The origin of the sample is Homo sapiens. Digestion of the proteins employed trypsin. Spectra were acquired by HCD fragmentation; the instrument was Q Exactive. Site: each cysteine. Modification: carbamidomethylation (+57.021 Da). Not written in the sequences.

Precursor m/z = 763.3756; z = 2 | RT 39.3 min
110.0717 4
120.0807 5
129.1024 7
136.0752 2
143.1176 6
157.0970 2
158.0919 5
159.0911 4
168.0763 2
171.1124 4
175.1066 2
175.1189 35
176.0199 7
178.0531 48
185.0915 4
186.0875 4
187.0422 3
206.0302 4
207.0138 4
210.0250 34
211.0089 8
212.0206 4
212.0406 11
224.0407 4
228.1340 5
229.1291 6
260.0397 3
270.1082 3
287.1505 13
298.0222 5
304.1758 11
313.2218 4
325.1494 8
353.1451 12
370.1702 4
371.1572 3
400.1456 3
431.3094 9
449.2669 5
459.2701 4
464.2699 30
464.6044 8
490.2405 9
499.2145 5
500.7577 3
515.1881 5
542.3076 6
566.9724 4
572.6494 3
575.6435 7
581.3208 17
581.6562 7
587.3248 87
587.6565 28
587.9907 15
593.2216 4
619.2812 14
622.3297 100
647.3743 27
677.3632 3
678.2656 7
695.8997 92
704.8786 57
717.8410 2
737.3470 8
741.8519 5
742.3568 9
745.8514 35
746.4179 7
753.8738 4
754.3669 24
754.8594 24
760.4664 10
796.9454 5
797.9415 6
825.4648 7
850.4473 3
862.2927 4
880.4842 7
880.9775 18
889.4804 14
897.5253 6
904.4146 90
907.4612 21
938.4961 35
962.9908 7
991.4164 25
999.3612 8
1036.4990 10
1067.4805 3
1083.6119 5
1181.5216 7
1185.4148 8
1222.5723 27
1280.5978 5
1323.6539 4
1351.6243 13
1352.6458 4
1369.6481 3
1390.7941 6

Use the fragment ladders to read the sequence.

The precursor at m/z 763.3756 with charge 2+ has a neutral mass of 1524.737 Da.

y series | from C-terminus | start H2O + H+ (19.018):
y1 175.1189: +156.1011 = R
y? 459.2701: +284.1512 = tentatively Q + R, order unknown
y? 622.3297: +163.0596 = Y
y? 737.3470: +115.0173 = D
y? 850.4473: +113.1003 = L/I
y? 907.4612: +57.0139 = G
y? 1036.4990: +129.0378 = E
y? 1222.5723: +186.0733 = tentatively W, or A + D, or E + G, order unknown
MH+ exceeds the last y ion by 303.17, corresponding to tentatively F + R, order unknown

b series read N-terminus first; origin at a proton (1.007):
b2 304.1758: +303.1685 = tentatively F + R, order unknown
b? 490.2405: +186.0647 = tentatively W, or A + D, or E + G, order unknown
b? 619.2812: +129.0407 = E
b? 904.4146: +285.1334 = tentatively E + R, or V + W, order unknown
b? 1067.4805: +163.0659 = Y
b? 1181.5216: +114.0411 = tentatively N, or G + G
b? 1280.5978: +99.0762 = V
b? 1351.6243: +71.0265 = A
Remainder from the last b ion to MH+ minus water: 156.11 = R

These steps get as far as <gap 303.1685><gap 186.0647>EGLDY<gap 114.0411>VAR, leaving the gaps open. Read L as L or I.

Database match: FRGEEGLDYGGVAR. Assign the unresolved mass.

- FR: calculated 303.170, observed 303.1685
- GE: calculated 186.064, observed 186.0647
- GG: calculated 114.043, observed 114.0411
The peptide's calculated mass is 1524.732 Da.

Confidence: secure
Matched peaks: y1 = 175.1189, y5 = 459.2701, y6 = 622.3297, y7 = 737.3470, y8 = 850.4473, y9 = 907.4612, y10 = 1036.4990, y12 = 1222.5723, b2 = 304.1758, b4 = 490.2405, b5 = 619.2812, b8 = 904.4146, b9 = 1067.4805, b11 = 1181.5216, b12 = 1280.5978, b13 = 1351.6243, y1-17 = 158.0919, y2-17 = 229.1291, b2-17 = 287.1505, prec-18^2+ = 754.3669, prec-17^2+ = 754.8594, int(GVA) = 228.1340, imm(F) = 120.0807, imm(Y) = 136.0752